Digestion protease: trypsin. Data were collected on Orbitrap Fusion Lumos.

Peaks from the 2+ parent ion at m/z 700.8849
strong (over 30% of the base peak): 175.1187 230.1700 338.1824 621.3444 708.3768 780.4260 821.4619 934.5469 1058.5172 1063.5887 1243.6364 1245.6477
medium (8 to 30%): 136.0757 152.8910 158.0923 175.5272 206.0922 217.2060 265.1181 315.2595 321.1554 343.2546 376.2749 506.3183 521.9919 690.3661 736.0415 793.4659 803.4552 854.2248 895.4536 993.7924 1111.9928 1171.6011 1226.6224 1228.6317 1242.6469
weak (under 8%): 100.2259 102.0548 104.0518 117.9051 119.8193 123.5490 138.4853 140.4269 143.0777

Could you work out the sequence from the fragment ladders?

At charge 2+, a precursor m/z of 700.8849 gives a neutral mass of 1399.755 Da.

y ladder from the C-terminus, baseline water + proton = 19.018:
y1 175.1187: +156.1009 = R
y2 338.1824: +163.0637 = Y
y 780.4260: +442.2436 = residues not identified by this step
y 895.4536: +115.0276 = D
y 1058.5172: +163.0636 = Y
From the last y ion to the whole peptide (MH+): 342.25 = L/I with the terminal +229.16

In the b series, reading runs from the N-terminus and begins at a proton (1.007):
b1 343.2546: +342.2473 = L/I with the terminal +229.16
b2 506.3183: +163.0637 = Y
b3 621.3444: +115.0261 = D
b4 708.3768: +87.0324 = S
b5 821.4619: +113.0851 = L/I
b6 934.5469: +113.0850 = L/I
b7 1063.5887: +129.0418 = E
Taking water and the last b ion from MH+ leaves 319.16 = a gap consistent with R + Y

Match: [TMT6plex]-LYDSLLEYR, calculated mass 1399.755 Da. The mass differences alone cannot distinguish L from I.

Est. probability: 99%
Peak annotations:
mz,ion
102.0548,immonium E
136.0757,immonium Y
158.0923,y1-NH3
175.1187,y1
230.1700,tag ion
315.2595,a1
321.1554,y2-NH3
338.1824,y2
343.2546,b1
506.3183,b2
621.3444,b3
690.3661,b4-H2O
708.3768,b4
780.4260,y6
793.4659,a5
803.4552,b5-H2O
821.4619,b5
895.4536,y7
934.5469,b6
1058.5172,y8
1063.5887,b7